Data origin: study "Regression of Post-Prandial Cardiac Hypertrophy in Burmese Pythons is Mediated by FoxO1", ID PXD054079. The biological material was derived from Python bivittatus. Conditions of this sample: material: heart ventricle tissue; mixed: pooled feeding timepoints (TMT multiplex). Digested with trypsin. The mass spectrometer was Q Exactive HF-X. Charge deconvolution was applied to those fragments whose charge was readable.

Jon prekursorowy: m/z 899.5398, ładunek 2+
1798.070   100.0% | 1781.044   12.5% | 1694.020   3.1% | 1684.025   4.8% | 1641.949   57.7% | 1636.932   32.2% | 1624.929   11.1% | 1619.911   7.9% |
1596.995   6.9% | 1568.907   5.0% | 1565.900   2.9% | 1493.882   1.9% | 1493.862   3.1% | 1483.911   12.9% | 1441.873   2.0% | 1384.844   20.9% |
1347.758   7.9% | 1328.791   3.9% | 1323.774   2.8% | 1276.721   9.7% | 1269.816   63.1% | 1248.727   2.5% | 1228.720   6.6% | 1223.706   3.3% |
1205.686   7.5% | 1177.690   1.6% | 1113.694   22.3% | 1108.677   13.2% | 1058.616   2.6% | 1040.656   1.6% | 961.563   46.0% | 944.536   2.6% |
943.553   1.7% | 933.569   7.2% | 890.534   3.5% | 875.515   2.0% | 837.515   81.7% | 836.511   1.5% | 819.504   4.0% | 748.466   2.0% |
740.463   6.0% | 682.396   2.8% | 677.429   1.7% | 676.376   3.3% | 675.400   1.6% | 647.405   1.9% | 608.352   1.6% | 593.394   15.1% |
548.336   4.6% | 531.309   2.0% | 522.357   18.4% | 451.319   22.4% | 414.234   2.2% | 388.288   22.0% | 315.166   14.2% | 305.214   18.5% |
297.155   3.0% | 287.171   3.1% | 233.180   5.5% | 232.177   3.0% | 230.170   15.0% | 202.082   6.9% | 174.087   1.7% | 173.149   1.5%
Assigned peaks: y(1) +K[TMTpro] = 451.319, y(2) +A = 522.357, y(3) +A = 593.394, y(4) +F = 740.463, y(5) +P = 837.515, y(6) +K[TMTpro] = 1269.816, y(7) +D = 1384.844, y(8) +V = 1483.911, y(9) +L = 1596.995, y(10) +S = 1684.025, b(2) +NS = 202.082, b(3) +L = 315.166, b(4) +V = 414.234, b(6) +DK[TMTpro] = 961.563, b(7) +P = 1058.616, b(8) +F = 1205.686, b(9) +A = 1276.721, b(10) +A = 1347.758, b(3)-H2O = 297.155, b(6)-H2O = 943.553, b(6)-NH3 = 944.536, a(2) = 174.087, a(3) = 287.171, a(6) = 933.569, a(8) = 1177.690, a(9) = 1248.727, precursor-H2O^2+ = 890.534, precursor = 1798.070, DK[TMTpro] internal = 548.336, VDK[TMTpro] internal = 647.405, K[TMTpro]PF internal = 677.429, K[TMTpro]PFA internal = 748.466, intact tag = 305.214
Best hit: NSLVDK[TMTpro]PFAAK[TMTpro]
Estimated confidence: 99%
Mods: a TMTpro tag on K6 and a TMTpro tag on K11 | Elemental formula: C70[13C]14H138N16[15N]4O22 | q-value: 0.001 | Measured neutral mass: 1797.065 Da